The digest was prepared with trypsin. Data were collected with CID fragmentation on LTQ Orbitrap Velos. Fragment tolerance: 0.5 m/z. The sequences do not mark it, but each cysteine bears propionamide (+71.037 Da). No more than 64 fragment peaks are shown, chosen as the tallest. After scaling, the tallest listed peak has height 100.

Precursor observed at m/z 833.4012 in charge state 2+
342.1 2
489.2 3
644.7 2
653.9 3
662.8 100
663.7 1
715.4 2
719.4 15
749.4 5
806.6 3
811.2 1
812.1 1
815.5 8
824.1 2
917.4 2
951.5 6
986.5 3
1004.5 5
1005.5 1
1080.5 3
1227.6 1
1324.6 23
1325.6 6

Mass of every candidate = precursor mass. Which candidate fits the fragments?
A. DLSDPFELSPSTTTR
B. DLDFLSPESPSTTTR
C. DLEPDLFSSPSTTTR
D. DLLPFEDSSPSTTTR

D (DLLPFEDSSPSTTTR). Matched b and y ions stand at 5 for A, 5 for B, 5 for C and 11 for D.

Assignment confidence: almost certain, 99%
Peaks accounted for: 342.1 = b3, 653.9 = y12-18(2+), 662.8 = y12(2+), 715.4 = b6, 719.4 = y13(2+), 749.4 = y7, 917.4 = b8, 951.5 = y9, 986.5 = b9-18, 1004.5 = b9, 1005.5 = b9 isotope, 1080.5 = y10, 1227.6 = y11, 1324.6 = y12, 1325.6 = y12 isotope